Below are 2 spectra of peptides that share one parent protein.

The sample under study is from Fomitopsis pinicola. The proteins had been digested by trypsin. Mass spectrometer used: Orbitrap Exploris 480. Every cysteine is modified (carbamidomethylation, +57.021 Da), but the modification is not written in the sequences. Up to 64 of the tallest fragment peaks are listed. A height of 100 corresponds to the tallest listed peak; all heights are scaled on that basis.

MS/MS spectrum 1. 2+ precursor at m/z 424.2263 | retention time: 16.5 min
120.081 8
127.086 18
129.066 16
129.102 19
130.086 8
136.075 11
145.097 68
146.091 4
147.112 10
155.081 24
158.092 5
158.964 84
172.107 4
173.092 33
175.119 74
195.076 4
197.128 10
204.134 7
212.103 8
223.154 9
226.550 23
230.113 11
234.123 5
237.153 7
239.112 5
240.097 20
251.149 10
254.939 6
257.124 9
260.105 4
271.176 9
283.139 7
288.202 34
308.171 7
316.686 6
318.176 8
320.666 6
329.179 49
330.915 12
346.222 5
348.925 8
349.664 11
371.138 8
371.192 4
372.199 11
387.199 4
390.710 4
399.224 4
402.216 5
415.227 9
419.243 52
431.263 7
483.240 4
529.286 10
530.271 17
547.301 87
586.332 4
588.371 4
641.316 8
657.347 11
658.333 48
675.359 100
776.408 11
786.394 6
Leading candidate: ATQQMLR
Confidence: confident, 99%
Fragment ions: 145.097 (a2) | 155.081 (b2-H2O) | 158.092 (y1-NH3) | 173.092 (b2) | 175.119 (y1) | 212.103 (internal TQ-H2O) | 230.113 (internal TQ) | 257.124 (internal QQ) | 260.105 (internal QM) | 271.176 (y2-NH3) | 283.139 (b3-H2O) | 288.202 (y2) | 402.216 (y3-NH3) | 419.243 (y3) | 530.271 (y4-NH3) | 547.301 (y4) | 658.333 (y5-NH3) | 675.359 (y5) | 776.408 (y6)

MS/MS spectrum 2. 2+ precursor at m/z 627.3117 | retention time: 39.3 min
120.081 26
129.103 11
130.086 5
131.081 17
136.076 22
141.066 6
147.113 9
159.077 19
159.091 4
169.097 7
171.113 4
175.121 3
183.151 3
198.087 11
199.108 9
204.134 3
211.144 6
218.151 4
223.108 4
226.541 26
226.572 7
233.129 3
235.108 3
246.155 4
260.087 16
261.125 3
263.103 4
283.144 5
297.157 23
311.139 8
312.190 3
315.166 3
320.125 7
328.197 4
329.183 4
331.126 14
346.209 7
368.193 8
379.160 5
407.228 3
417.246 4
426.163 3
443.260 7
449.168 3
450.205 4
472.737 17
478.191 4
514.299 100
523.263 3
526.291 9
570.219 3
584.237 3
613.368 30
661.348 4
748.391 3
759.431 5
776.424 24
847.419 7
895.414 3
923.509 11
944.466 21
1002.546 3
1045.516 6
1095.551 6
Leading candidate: ASGDFYVPAQAK
Confidence: confident, 99%
Fragment ions: 120.081 (imm(F)) | 129.103 (y1-H2O) | 130.086 (y1-NH3) | 131.081 (a2) | 136.076 (imm(Y)) | 141.066 (b2-H2O) | 147.113 (y1) | 159.077 (b2) | 169.097 (internal PA) | 198.087 (b3-H2O) | 218.151 (y2) | 235.108 (internal DF-CO) | 260.087 (internal SGD) | 263.103 (internal DF) | 283.144 (internal FY-CO) | 297.157 (internal PAQ) | 311.139 (internal FY) | 320.125 (internal GDF) | 328.197 (y3-H2O) | 329.183 (y3-NH3) | 331.126 (b4) | 346.209 (y3) | 368.193 (internal PAQA) | 417.246 (y4) | 478.191 (b5) | 514.299 (y5) | 613.368 (y6) | 776.424 (y7) | 923.509 (y8) | 1095.551 (y10)

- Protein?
  60S ribosomal protein L7 (FOMPIDRAFT_1024565, S8E162, Fomitopsis schrenkii).

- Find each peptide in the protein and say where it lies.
  ASGDFYVPAQAK (78-89), ATQQMLR (129-135).

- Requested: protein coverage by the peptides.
  The covered part amounts to 19 of 250 residues (8%).